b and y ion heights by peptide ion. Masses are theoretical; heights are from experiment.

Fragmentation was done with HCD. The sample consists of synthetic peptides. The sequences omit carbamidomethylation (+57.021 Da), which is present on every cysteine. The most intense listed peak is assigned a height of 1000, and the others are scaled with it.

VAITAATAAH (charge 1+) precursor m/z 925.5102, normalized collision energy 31
156.077 | 920 [y1]
171.113 | 140 [b2]
227.114 | 620 [y2]
284.197 | 150 [b3]
298.151 | 630 [y3]
399.199 | 1000 [y4]
456.282 | 350 [b5]
470.236 | 470 [y5]
527.319 | 510 [b6]
541.273 | 280 [y6]
642.321 | 370 [y7]
699.404 | 380 [b8]
770.441 | 320 [b9]

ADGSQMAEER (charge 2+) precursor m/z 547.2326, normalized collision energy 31
175.119 | 130 [y1]
187.071 | 280 [b2]
244.093 | 130 [b3]
304.162 | 270 [y2]
331.125 | 50 [b4]
382.174 | 40 [y6++]
425.690 | 20 [y7++]
433.204 | 240 [y3]
459.183 | 30 [b5]
504.241 | 770 [y4]
511.714 | 20 [y9++]
590.224 | 20 [b6]
635.282 | 1000 [y5]
763.340 | 460 [y6]
850.372 | 180 [y7]
907.394 | 500 [y8]
1022.421 | 80 [y9]

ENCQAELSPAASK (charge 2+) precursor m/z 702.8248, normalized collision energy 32
147.113 | 70 [y1]
234.145 | 250 [y2]
244.093 | 110 [b2]
305.182 | 190 [y3]
376.219 | 60 [y4]
404.123 | 130 [b3]
473.272 | 1000 [y5]
532.182 | 30 [b4]
560.304 | 750 [y6]
581.282 | 90 [y11++]
603.219 | 50 [b5]
638.304 | 20 [y12++]
673.388 | 520 [y7]
732.262 | 30 [b6]
802.430 | 630 [y8]
873.468 | 880 [y9]
1001.526 | 230 [y10]
1161.557 | 120 [y11]

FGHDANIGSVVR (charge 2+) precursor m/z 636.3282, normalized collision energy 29
175.119 | 80 [y1]
274.187 | 20 [y2]
342.156 | 220 [b3]
373.256 | 20 [y3]
457.183 | 150 [b4]
460.288 | 30 [y4]
517.309 | 220 [y5]
528.220 | 90 [b5]
534.283 | 1000 [y10++]
562.794 | 260 [y11++]
630.393 | 90 [y6]
642.263 | 60 [b6]
744.436 | 180 [y7]
755.347 | 60 [b7]
815.473 | 260 [y8]
930.500 | 410 [y9]
998.469 | 10 [b10]
1067.559 | 10 [y10]
1097.537 | 20 [b11]

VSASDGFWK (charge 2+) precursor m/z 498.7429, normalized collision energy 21
147.113 | 40 [y1]
187.108 | 570 [b2]
258.145 | 20 [b3]
333.192 | 40 [y2]
345.177 | 20 [b4]
405.693 | 50 [y7++]
449.209 | 80 [y8++]
460.204 | 20 [b5]
537.282 | 60 [y4]
652.309 | 80 [y5]
664.294 | 20 [b7]
739.341 | 290 [y6]
810.378 | 1000 [y7]
850.373 | 20 [b8]
897.410 | 860 [y8]

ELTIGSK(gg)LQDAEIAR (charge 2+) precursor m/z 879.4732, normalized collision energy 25
175.119 | 130 [y1]
243.134 | 80 [b2]
246.156 | 110 [y2]
344.182 | 300 [b3]
359.240 | 120 [y3]
457.266 | 100 [b4]
488.283 | 70 [y4]
559.320 | 180 [y5]
601.319 | 70 [b6]
622.833 | 100 [y10++]
651.344 | 320 [y11++]
674.347 | 200 [y6]
707.886 | 450 [y12++]
758.410 | 660 [y13++]
802.405 | 290 [y7]
814.952 | 50 [y14++]
843.457 | 120 [b7]
915.489 | 480 [y8]
956.541 | 80 [b8]
1084.600 | 60 [b9]
1157.627 | 220 [y9]
1199.627 | 80 [b10]
1244.659 | 220 [y10]
1270.664 | 50 [b11]
1301.681 | 1000 [y11]
1399.706 | 50 [b12]
1414.765 | 90 [y12]
1515.812 | 60 [y13]

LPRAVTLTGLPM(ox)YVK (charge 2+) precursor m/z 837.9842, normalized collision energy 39
147.113 | 360 [y1]
211.144 | 30 [b2]
246.181 | 230 [y2]
367.245 | 70 [b3]
409.245 | 170 [y3]
438.282 | 20 [b4]
455.279 | 90 [b9++]
537.351 | 50 [b5]
560.348 | 50 [b11++]
638.398 | 50 [b6]
653.333 | 140 [y5]
751.482 | 70 [b7]
852.530 | 80 [b8]
909.552 | 860 [b9]
1022.636 | 1000 [b10]
1266.724 | 70 [b12]

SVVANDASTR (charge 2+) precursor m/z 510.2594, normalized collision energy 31
175.119 | 50 [y1]
187.108 | 650 [b2]
276.167 | 20 [y2]
286.176 | 190 [b3]
332.156 | 20 [y6++]
357.213 | 30 [b4]
363.199 | 90 [y3]
367.675 | 10 [y7++]
417.209 | 60 [y8++]
434.236 | 270 [y4]
549.263 | 160 [y5]
663.306 | 590 [y6]
734.343 | 1000 [y7]
833.411 | 930 [y8]

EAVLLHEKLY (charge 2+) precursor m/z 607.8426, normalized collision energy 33
182.081 | 490 [y1]
201.087 | 1000 [b2]
295.165 | 310 [y2]
300.155 | 720 [b3]
345.184 | 150 [y5++]
401.727 | 150 [y6++]
413.239 | 200 [b4]
423.260 | 280 [y3]
458.269 | 160 [y7++]
460.764 | 20 [b8++]
507.803 | 210 [y8++]
517.306 | 130 [b9++]
526.324 | 110 [b5]
543.321 | 100 [y9++]
552.303 | 220 [y4]
663.382 | 160 [b6]
689.362 | 770 [y5]
792.425 | 170 [b7]
802.446 | 400 [y6]
915.530 | 340 [y7]
920.520 | 210 [b8]
1014.598 | 120 [y8]
1033.604 | 80 [b9]
1085.635 | 20 [y9]